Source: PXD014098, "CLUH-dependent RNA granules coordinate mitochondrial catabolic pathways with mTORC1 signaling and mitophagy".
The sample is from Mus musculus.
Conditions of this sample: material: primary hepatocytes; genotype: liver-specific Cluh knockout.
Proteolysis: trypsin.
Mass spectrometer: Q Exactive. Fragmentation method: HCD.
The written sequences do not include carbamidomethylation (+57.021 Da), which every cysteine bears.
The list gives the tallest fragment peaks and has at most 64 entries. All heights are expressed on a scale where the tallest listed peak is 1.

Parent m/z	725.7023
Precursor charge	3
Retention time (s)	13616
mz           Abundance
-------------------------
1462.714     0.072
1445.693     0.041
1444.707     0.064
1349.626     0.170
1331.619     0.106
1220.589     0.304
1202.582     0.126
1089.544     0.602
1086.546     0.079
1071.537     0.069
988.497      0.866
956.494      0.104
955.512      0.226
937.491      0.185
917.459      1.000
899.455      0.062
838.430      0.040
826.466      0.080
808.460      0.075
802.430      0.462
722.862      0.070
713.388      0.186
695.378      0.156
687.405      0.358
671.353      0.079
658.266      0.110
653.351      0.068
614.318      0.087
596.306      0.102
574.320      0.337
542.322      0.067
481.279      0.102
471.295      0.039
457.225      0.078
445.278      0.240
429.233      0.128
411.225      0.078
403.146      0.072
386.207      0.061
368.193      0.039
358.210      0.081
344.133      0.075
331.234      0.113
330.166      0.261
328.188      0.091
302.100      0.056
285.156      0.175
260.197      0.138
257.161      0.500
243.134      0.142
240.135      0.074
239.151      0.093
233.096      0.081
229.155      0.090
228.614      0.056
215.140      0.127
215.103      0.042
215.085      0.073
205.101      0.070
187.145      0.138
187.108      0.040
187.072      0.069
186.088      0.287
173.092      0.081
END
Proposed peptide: GAGVTLN(+0.98)VLEMTADDLENALK (0.99)
Molecular formula: C92H155N23O35S; Mass error: +3.4 ppm; Intensity explained: 87%; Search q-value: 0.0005; Residues whose order the peaks leave open: G1-G3, L6-N7, L20-K21
Peaks accounted for: internal TA = 173.092; b_3 = 186.088; internal AD = 187.072; internal N(+0.98)V-CO = 187.108; internal TL-CO = 187.145; internal MT-CO = 205.101; internal MT-H2O = 215.085; internal N(+0.98)V = 215.103; internal TL = 215.140; internal MT = 233.096; internal LE = 243.134; a_4 = 257.161; y_2 = 260.197; b_4 = 285.156; internal ADD = 302.100; internal LN(+0.98)V = 328.188; internal TLN(+0.98) = 330.166; y_3 = 331.234; a_5 = 358.210; b_5-H2O = 368.193; b_5 = 386.207; internal TADD = 403.146; internal VTLN(+0.98) = 429.233; y_4 = 445.278; b_6-H2O = 481.279; y_5 = 574.320; b_7-H2O = 596.306; b_7 = 614.318; y_6 = 687.405; b_8-H2O = 695.378; b_8 = 713.388; y_7 = 802.430; b_9-H2O = 808.460; b_9 = 826.466; y_8-H2O = 899.455; y_8 = 917.459; b_10 = 955.512; y_9 = 988.497; y_10-H2O = 1071.537; b_11 = 1086.546; y_10 = 1089.544; y_11-H2O = 1202.582; y_11 = 1220.589; y_12-H2O = 1331.619; y_12 = 1349.626; y_13-H2O = 1444.707; y_13-NH3 = 1445.693; y_13 = 1462.714